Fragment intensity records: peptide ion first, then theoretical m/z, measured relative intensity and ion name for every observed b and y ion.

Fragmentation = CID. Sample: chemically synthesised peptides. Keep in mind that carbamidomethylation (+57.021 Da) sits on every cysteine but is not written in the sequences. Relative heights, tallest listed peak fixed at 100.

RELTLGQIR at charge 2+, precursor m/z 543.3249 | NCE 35
798.447 , 100 = b7
800.499 , 82 = y7
929.541 , 79 = y8
911.531 , 69 = b8
613.367 , 51 = b5
687.415 , 37 = y6
175.119 , 36 = y1
670.388 , 30 = b6
473.283 , 22 = y4
586.367 , 22 = y5
500.283 , 18 = b4
456.269 , 18 = b8^2
286.151 , 15 = b2
399.235 , 15 = b3
399.727 , 15 = b7^2
288.203 , 7 = y2
335.698 , 5 = b6^2
416.262 , 4 = y3
465.274 , 2 = y8^2
237.145 , 1 = y4^2
344.211 , 1 = y6^2
307.187 , 1 = b5^2
293.687 , 1 = y5^2

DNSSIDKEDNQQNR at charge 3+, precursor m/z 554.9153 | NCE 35
717.334 , 100 = y12^2
673.818 , 74 = y11^2
630.302 , 53 = y10^2
573.760 , 46 = y9^2
417.220 , 19 = y3
230.077 , 16 = b2
516.247 , 10 = y8^2
623.763 , 9 = b11^2
545.279 , 8 = y4
317.109 , 8 = b3
289.162 , 7 = y2
774.349 , 6 = y6
774.356 , 6 = y13^2
502.712 , 5 = b9^2
659.322 , 5 = y5
330.165 , 4 = y5^2
517.225 , 4 = b5
687.792 , 3 = b12^2
632.252 , 3 = b6
273.143 , 3 = y4^2
404.141 , 3 = b4
1004.417 , 1 = b9
452.199 , 1 = y7^2
889.390 , 1 = b8
744.813 , 1 = b13^2
445.199 , 1 = b8^2
559.733 , 1 = b10^2
209.114 , 1 = y3^2
175.119 , 1 = y1
760.347 , 1 = b7
1118.460 , 1 = b10
903.391 , 1 = y7
1246.518 , 1 = b11
1259.597 , 1 = y10

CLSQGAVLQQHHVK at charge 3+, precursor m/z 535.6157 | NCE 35
666.363 , 100 = y12^2
246.181 , 14 = y2
558.817 , 13 = y10^2
274.122 , 7 = b2
722.905 , 5 = y13^2
729.867 , 4 = b13^2
445.254 , 3 = y7^2
622.847 , 3 = y11^2
648.358 , 2 = y5
680.333 , 2 = b12^2
716.340 , 2 = b7
776.416 , 2 = y6
361.154 , 2 = b3
520.299 , 2 = y4
494.788 , 2 = y8^2
489.213 , 1 = b4
383.240 , 1 = y3
889.500 , 1 = y7
260.653 , 1 = y4^2
617.271 , 1 = b6
546.234 , 1 = b5
611.803 , 1 = b11^2
829.424 , 1 = b8
988.569 , 1 = y8
957.482 , 1 = b9
1085.541 , 1 = b10
1059.606 , 1 = y9
1116.627 , 1 = y10
192.124 , 1 = y3^2

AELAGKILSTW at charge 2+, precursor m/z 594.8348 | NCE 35
796.493 , 100 = b8
804.461 , 50 = y7
494.795 , 41 = y9^2
393.177 , 39 = y3
875.499 , 35 = y8
984.572 , 34 = b10
205.097 , 28 = y1
988.583 , 21 = y9
883.525 , 19 = b9
314.171 , 19 = b3
385.208 , 17 = b4
306.145 , 15 = y2
683.409 , 14 = b7
201.087 , 12 = b2
506.261 , 8 = y4
570.325 , 7 = b6
619.345 , 7 = y5
747.440 , 5 = y6
492.790 , 3 = b10^2
442.230 , 3 = b5
442.266 , 3 = b9^2
342.208 , 1 = b7^2
559.316 , 1 = y10^2
438.253 , 1 = y8^2
285.666 , 1 = b6^2
374.224 , 1 = y6^2
402.734 , 1 = y7^2
1117.625 , 1 = y10

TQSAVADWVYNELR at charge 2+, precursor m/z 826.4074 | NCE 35
1165.564 , 100 = y9
694.352 , 64 = y5
1094.526 , 52 = y8
793.420 , 35 = y6
1422.701 , 34 = y12
979.500 , 34 = y7
1264.632 , 27 = y10
531.289 , 27 = y4
958.463 , 23 = b9
1121.526 , 12 = b10
487.251 , 12 = b5
1335.669 , 12 = y11
673.315 , 12 = b7
859.394 , 11 = b8
288.203 , 6 = y2
1477.696 , 6 = b13
417.246 , 6 = y3
558.288 , 6 = b6
1364.612 , 6 = b12
711.854 , 5 = y12^2
388.183 , 5 = b4
1235.569 , 4 = b11
317.146 , 2 = b3
775.884 , 1 = y13^2
668.338 , 1 = y11^2
583.285 , 1 = y9^2
230.114 , 1 = b2
490.253 , 1 = y7^2

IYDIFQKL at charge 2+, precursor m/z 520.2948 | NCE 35
763.435 , 100 = y6
535.324 , 29 = y4
277.155 , 27 = b2
392.182 , 24 = b3
648.408 , 15 = y5
780.393 , 14 = b6
926.498 , 13 = y7
505.266 , 12 = b4
454.747 , 12 = b7^2
908.488 , 11 = b7
260.197 , 9 = y2
652.334 , 6 = b5
388.255 , 6 = y3
463.753 , 3 = y7^2
382.221 , 1 = y6^2
268.166 , 1 = y4^2

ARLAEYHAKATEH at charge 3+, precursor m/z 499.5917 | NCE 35
671.349 , 100 = b12^2
541.309 , 61 = b5
478.733 , 56 = y8^2
421.219 , 36 = b7^2
456.738 , 34 = b8^2
457.204 , 34 = y4
704.373 , 32 = b6
656.336 , 32 = y6
585.299 , 20 = y5
156.077 , 15 = y1
520.785 , 13 = b9^2
397.201 , 11 = y7^2
841.432 , 11 = b7
635.315 , 9 = y11^2
606.828 , 9 = b11^2
912.469 , 9 = b8
412.267 , 7 = b4
556.304 , 6 = b10^2
328.672 , 5 = y6^2
386.167 , 4 = y3
543.254 , 3 = y9^2
228.146 , 2 = b2
578.773 , 2 = y10^2
285.119 , 2 = y2
793.395 , 2 = y7
341.230 , 1 = b3
1040.564 , 1 = b9
229.106 , 1 = y4^2
271.158 , 1 = b5^2
956.458 , 1 = y8
293.153 , 1 = y5^2
1111.601 , 1 = b10

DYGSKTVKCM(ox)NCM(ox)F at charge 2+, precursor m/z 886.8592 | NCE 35
879.457 , 100 = b8
751.362 , 98 = b7
734.231 , 63 = y5
804.320 , 43 = b13^2
652.294 , 42 = b6
747.814 , 36 = y12^2
719.303 , 29 = y11^2
423.151 , 25 = b4
473.152 , 24 = y3
587.195 , 23 = y4
313.122 , 16 = y2
650.787 , 14 = b11^2
894.261 , 12 = y6
336.119 , 11 = b3
551.246 , 10 = b5
611.740 , 9 = y9^2
279.098 , 8 = b2
440.232 , 5 = b8^2
561.216 , 3 = y8^2

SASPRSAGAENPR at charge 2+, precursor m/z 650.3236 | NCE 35
914.433 , 100 = b10
1028.476 , 85 = b11
801.385 , 56 = y8
386.215 , 54 = y3
527.773 , 38 = y10^2
714.353 , 31 = y7
643.316 , 23 = y6
272.172 , 22 = y2
571.289 , 20 = y11^2
499.262 , 16 = b5
586.294 , 12 = y5
1125.528 , 11 = b12
785.390 , 9 = b9
515.257 , 8 = y4
479.247 , 3 = y9^2
606.808 , 3 = y12^2
246.108 , 2 = b3
657.331 , 2 = b7
401.196 , 1 = y8^2
343.161 , 1 = b4
393.199 , 1 = b9^2
1141.571 , 1 = y11
457.720 , 1 = b10^2
357.680 , 1 = y7^2
329.169 , 1 = b7^2

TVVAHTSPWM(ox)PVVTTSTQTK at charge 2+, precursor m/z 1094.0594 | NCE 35
1491.751 , 100 = y13
1578.783 , 52 = y14
766.394 , 52 = y7
1126.535 , 43 = b10
908.949 , 42 = y16^2
1421.725 , 35 = b13
696.367 , 34 = b7
1679.831 , 32 = y15
609.336 , 32 = b6
944.467 , 28 = y17^2
865.463 , 25 = y8
994.001 , 25 = y18^2
1322.656 , 19 = b12
979.500 , 18 = b9
508.288 , 17 = b5
665.346 , 14 = y6
1021.007 , 13 = b19^2
564.299 , 10 = y5
1208.619 , 10 = y11
1522.772 , 7 = b14
1394.698 , 6 = y12
1816.890 , 6 = y16
855.930 , 5 = b16^2
761.890 , 5 = b14^2
789.895 , 4 = y14^2
1623.820 , 4 = b15
906.453 , 3 = b17^2
1811.900 , 3 = b17
964.531 , 3 = y9
1939.958 , 2 = b18
477.267 , 2 = y4
711.366 , 2 = b13^2
531.295 , 2 = y10^2
1710.852 , 1 = b16
793.420 , 1 = b8
1887.927 , 1 = y17
1986.995 , 1 = y18
376.219 , 1 = y3
371.229 , 1 = b4
812.414 , 1 = b15^2
746.379 , 1 = y13^2
612.298 , 1 = b11^2

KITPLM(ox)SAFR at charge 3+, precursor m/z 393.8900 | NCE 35
350.707 , 100 = b6^2
480.257 , 63 = y4
419.218 , 22 = y7^2
553.371 , 20 = b5
314.150 , 20 = y5^2
343.234 , 19 = b3
322.187 , 14 = y2
440.287 , 13 = b4
627.292 , 12 = y5
429.741 , 11 = b8^2
277.189 , 8 = b5^2
469.742 , 7 = y8^2
240.632 , 5 = y4^2
242.186 , 5 = b2
700.406 , 4 = b6
175.119 , 4 = y1
220.647 , 2 = b4^2
503.276 , 1 = b9^2
197.116 , 1 = y3^2
787.438 , 1 = b7
172.121 , 1 = b3^2
161.597 , 1 = y2^2